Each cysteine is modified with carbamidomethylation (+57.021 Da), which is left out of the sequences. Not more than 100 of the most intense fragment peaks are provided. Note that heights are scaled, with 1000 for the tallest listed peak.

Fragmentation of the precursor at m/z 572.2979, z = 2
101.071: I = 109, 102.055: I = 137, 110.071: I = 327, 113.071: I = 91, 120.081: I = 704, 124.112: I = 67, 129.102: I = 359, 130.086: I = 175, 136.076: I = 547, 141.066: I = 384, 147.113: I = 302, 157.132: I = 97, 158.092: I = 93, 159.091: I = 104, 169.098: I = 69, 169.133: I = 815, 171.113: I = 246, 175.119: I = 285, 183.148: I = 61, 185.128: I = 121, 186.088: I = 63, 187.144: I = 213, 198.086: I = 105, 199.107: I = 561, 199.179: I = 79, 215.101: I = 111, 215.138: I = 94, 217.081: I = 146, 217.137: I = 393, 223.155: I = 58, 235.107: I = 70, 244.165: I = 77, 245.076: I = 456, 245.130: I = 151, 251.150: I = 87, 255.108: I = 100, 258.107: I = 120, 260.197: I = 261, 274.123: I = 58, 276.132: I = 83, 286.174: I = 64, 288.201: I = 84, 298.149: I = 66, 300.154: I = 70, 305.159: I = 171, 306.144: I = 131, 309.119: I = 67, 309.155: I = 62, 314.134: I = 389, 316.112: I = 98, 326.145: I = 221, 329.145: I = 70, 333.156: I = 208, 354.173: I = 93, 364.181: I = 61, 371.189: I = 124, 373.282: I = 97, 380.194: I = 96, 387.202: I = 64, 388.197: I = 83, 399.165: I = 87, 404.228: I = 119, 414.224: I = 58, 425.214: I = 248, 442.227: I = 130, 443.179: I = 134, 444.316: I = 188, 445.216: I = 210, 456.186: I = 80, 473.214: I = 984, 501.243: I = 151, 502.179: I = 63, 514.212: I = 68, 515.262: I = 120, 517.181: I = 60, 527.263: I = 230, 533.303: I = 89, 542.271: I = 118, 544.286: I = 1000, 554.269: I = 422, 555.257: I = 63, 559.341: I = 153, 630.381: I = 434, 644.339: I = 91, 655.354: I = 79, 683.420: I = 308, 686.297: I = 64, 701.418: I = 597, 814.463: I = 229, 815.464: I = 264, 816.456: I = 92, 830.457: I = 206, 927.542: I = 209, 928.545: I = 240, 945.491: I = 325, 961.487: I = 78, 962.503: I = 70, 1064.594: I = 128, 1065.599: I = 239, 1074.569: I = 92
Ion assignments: 102.055 (imm(E)), 129.102 (y(1)-H2O), 130.086 (y(1)-NH3), 147.113 (y(1)), 171.113 (a(2)), 199.107 (b(2)), 258.107 (int(AAD)), 260.197 (y(2)), 300.154 (int(DAL)), 314.134 (b(3)), 316.112 (int(DEA)), 329.145 (int(AADA)), 371.189 (int(ADAL)), 373.282 (y(3)), 443.179 (b(4)), 444.316 (y(4)), 514.212 (b(5)), 559.341 (y(5)), 630.381 (y(6)), 683.420 (y(7)-H2O), 701.418 (y(7)), 830.457 (y(8)), 945.491 (y(9))
First choice: (fo)-AVDEAADALLK
Conf.: strong
Monoisotopic mass: 1142.5819 Da; Explained intensity: 28%; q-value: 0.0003; From protein: MICOS complex subunit Mic60 (Immt, Q8CAQ8); Location: 286-296; Order not shown by the fragments: A1-V2

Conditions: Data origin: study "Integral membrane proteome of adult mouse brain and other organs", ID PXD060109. Taxonomy: Mus musculus. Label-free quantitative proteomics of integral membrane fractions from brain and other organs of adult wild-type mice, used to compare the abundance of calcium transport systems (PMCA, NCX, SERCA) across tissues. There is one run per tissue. Recorded for this sample: genotype: wild type; material: heart; extract: integral membrane fraction (carbonate-extracted); time: adult. Digestion: trypsin.